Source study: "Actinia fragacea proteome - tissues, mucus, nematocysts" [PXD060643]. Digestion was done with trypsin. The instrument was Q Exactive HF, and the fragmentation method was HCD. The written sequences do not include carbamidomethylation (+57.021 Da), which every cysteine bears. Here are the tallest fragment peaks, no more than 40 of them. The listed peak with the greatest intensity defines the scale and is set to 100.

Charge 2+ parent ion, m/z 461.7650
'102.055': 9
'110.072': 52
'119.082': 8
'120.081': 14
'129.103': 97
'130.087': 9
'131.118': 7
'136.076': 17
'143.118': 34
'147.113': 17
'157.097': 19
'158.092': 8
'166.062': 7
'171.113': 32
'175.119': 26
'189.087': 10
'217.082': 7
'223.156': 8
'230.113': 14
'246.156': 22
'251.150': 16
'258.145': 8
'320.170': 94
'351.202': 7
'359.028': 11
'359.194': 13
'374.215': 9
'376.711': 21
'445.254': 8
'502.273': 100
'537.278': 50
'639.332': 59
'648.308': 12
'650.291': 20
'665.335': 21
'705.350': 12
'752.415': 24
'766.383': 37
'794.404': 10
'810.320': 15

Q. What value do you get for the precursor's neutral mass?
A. Neutral mass = 2 × (m/z − 1.00728) = 921.515 Da.

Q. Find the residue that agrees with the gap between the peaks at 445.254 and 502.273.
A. The peaks are 57.019 apart, matching glycine (G) with residue mass 57.021.

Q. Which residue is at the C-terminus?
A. Arginine, R.

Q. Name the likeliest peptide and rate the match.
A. AVLHGVNGR, 0.99

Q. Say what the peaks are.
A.
110.072	imm H
129.103	internal-GV-28
143.118	a2
157.097	internal-GV
158.092	y1-17
171.113	b2
175.119	y1
223.156	internal-LH-28
251.150	internal-LH
320.170	y6^2
376.711	y7^2
445.254	y4
502.273	y5
639.332	y6
752.415	y7

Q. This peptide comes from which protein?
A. Metalloendopeptidase (LOC116290999, A0A6P8HE49, Actinia tenebrosa), residues 39 to 47.

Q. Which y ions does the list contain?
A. y1, y4, y5, y6 and y7.